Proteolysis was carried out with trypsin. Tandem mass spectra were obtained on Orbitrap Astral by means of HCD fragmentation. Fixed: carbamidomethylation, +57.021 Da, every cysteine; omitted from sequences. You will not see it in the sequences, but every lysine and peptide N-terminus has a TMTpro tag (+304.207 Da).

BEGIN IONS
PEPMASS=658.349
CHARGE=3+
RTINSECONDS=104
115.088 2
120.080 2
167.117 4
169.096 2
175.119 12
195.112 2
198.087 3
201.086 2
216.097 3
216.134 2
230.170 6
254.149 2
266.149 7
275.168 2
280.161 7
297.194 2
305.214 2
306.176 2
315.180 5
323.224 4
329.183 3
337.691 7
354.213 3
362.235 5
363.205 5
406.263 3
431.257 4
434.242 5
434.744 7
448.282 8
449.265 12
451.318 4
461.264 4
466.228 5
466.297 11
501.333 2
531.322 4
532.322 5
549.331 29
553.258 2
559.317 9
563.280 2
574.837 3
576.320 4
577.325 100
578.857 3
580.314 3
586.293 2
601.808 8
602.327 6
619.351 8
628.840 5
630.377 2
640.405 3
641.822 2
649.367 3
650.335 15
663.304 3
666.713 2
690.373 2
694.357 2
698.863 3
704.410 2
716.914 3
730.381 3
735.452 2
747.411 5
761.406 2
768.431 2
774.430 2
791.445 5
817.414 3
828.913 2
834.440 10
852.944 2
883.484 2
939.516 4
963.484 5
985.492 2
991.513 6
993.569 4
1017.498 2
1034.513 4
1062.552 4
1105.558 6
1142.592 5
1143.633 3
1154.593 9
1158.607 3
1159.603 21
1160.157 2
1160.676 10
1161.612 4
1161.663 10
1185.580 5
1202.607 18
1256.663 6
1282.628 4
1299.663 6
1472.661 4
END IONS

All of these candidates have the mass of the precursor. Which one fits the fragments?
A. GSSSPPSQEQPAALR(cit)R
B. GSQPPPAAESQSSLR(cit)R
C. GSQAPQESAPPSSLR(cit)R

B: GSQPPPAAESQSSLR(cit)R.

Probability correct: 90%
Annotated peaks: [(175.119, "y1 +R"), (532.322, "y4 +SLR(cit)"), (619.351, "y5 +S"), (747.411, "y6 +Q"), (834.440, "y7 +S"), (963.484, "y8 +E"), (1034.513, "y9 +A"), (1105.558, "y10 +A"), (1202.607, "y11 +P"), (601.808, "y11 2+"), (1299.663, "y12 +P"), (650.335, "y12 2+"), (698.863, "y13 2+ +P"), (362.235, "b1 +G"), (449.265, "b2 +S"), (577.325, "b3 +Q"), (939.516, "b7"), (315.180, "y2-NH3"), (602.327, "y5-NH3"), (730.381, "y6-NH3"), (817.414, "y7-NH3"), (1017.498, "y9-NH3"), (1185.580, "y11-NH3"), (1282.628, "y12-NH3"), (641.822, "y12-NH3 2+"), (431.257, "b2-H2O"), (559.317, "b3-H2O"), (549.331, "a3"), (167.117, "internal PP-CO"), (169.096, "internal PA"), (195.112, "internal PP"), (198.087, "internal SQ-H2O"), (201.086, "internal AE"), (216.097, "internal SQ"), (266.149, "internal PPA"), (363.205, "internal PPPA"), (434.242, "internal PPPAA"), (466.228, "internal PPAAE"), (553.258, "internal PPAAES"), (563.280, "internal PPPAAE"), (305.214, "cleaved tag")]